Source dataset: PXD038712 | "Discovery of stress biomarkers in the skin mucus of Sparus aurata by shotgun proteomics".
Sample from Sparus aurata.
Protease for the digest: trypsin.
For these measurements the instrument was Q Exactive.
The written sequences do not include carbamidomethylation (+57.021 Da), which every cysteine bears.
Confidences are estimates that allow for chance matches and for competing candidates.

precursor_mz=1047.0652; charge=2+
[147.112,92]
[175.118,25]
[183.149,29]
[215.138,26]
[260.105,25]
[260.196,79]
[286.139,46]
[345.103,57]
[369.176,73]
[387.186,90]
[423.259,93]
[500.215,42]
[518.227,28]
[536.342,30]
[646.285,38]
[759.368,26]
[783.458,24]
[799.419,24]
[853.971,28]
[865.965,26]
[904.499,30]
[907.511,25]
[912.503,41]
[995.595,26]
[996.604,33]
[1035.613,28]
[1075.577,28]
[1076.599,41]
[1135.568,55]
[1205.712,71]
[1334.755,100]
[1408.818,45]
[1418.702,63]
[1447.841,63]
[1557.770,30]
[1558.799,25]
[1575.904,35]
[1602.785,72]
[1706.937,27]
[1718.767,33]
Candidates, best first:
- GDLTMQIEGLKEELIYLK, probability 0.99
Calculated mass: 2092.1126 Da
From protein: Keratin, type I cytoskeletal 13-like (LOC115575999, A0A671WD09)
Protein positions: 204-221
Species: Sparus aurata
Observed mass: 2092.116 Da
Order taken from the database: G1-L3, G9-L10, E12-L14
Annotated peaks: 147.112 is y1, 215.138 is internal LT, 260.105 is internal MQ, 260.196 is y2, 286.139 is b3, 369.176 is b4-H2O, 387.186 is b4, 423.259 is y3, 500.215 is b5-H2O, 518.227 is b5, 536.342 is y4, 646.285 is b6, 759.368 is b7, 853.971 is y14 2+, 904.499 is y15 2+, 907.511 is y7, 1035.613 is y8, 1205.712 is y10, 1334.755 is y11, 1447.841 is y12, 1557.770 is b14, 1575.904 is y13, 1706.937 is y14